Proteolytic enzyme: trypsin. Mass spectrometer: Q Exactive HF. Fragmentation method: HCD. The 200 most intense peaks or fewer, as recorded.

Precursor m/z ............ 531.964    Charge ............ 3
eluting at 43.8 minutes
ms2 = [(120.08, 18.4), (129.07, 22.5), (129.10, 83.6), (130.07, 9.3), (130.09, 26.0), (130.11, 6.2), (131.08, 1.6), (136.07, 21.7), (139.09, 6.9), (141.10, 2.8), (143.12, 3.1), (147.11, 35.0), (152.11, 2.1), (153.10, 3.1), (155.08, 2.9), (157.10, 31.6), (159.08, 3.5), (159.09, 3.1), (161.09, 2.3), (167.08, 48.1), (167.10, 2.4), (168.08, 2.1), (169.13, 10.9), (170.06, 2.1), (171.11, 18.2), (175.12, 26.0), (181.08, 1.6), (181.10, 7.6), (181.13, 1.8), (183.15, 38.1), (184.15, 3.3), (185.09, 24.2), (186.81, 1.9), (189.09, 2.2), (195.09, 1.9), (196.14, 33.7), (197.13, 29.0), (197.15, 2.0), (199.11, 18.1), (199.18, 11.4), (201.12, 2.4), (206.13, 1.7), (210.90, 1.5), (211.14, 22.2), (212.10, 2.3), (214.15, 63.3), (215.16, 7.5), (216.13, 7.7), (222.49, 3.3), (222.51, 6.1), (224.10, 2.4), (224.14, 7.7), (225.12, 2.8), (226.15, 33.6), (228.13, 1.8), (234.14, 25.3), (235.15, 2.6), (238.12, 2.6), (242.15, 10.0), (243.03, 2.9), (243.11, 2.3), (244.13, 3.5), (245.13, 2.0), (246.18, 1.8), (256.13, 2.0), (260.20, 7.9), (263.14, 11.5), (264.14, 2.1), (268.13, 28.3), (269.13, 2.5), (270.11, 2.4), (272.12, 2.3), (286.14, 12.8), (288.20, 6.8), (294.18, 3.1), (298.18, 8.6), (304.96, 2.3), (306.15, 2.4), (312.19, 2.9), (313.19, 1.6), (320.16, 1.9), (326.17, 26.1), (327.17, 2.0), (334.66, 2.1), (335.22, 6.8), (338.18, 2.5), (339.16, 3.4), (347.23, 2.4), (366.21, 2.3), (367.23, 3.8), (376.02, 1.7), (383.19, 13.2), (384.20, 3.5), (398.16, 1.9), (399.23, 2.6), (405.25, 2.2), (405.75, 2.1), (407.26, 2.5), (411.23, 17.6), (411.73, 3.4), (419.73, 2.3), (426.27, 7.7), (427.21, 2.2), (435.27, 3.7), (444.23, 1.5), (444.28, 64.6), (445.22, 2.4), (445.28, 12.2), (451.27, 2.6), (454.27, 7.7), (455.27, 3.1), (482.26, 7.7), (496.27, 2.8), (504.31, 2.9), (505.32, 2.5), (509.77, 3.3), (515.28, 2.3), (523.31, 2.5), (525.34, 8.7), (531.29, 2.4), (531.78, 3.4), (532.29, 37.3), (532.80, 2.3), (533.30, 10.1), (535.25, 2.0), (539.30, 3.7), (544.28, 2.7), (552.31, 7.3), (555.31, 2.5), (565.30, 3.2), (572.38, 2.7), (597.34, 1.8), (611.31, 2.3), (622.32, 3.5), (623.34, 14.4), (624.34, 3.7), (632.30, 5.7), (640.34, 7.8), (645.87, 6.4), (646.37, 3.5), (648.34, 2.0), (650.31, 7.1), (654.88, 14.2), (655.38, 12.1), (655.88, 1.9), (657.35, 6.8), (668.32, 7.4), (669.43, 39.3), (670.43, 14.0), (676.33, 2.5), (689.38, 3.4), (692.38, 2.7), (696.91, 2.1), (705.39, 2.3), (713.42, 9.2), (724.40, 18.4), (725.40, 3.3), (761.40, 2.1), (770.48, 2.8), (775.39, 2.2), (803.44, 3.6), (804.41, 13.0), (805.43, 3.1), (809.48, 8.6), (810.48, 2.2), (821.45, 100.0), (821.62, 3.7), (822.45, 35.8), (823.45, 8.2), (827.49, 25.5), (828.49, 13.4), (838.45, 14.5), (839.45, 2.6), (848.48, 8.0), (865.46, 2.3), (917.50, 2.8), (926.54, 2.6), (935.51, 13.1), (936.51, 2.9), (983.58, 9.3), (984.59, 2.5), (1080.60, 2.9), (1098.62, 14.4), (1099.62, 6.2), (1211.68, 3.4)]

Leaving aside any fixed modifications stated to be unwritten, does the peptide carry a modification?
No modification to report.

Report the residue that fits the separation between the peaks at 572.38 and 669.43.
Here the gap is 97.05, a match for proline (P) with its residue mass of 97.05.

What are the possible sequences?
PSTPLDGVGTPKPLSK - 99%

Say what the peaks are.
129.10 is y1-H2O, 130.09 is y1-NH3, 130.11 is y1-H2O isotope, 147.11 is y1, 157.10 is a2, 167.08 is b2-H2O, 168.08 is b2-H2O isotope, 185.09 is b2, 216.13 is y2-H2O, 234.14 is y2, 235.15 is y2 isotope, 238.12 is internal-GTP-H2O, 256.13 is internal-GTP, 268.13 is b3-H2O, 269.13 is b3-H2O isotope, 272.12 is internal-DGV, 286.14 is b3, 294.18 is internal-TPL-H2O, 298.18 is internal-PLS, 312.19 is internal-TPL, 326.17 is internal-PLD, 335.22 is y6 2+, 347.23 is y3, 383.19 is b4, 405.25 is y8-H2O 2+, 405.75 is y8-H2O 2+ isotope, 426.27 is y4-H2O, 427.21 is internal-TPLD, 444.28 is y4, 445.28 is y4 isotope, 482.26 is internal-PLDGV, 496.27 is b5, 572.38 is y5, 597.34 is y12-H2O 2+, 611.31 is b6, 645.87 is y13-H2O 2+, 646.37 is y13-H2O 2+ isotope, 650.31 is b7-H2O, 654.88 is y13 2+, 655.38 is y13 2+ isotope, 655.88 is y13 2+ 2nd isotope, 668.32 is b7, 669.43 is y6, 670.43 is y6 isotope, 705.39 is y14 2+, 724.40 is b15 2+, 770.48 is y7, 809.48 is y8-H2O, 810.48 is y8-H2O isotope, 827.49 is y8, 983.58 is y10, 984.59 is y10 isotope, 1080.60 is y11-H2O, 1098.62 is y11, 1099.62 is y11 isotope, 1211.68 is y12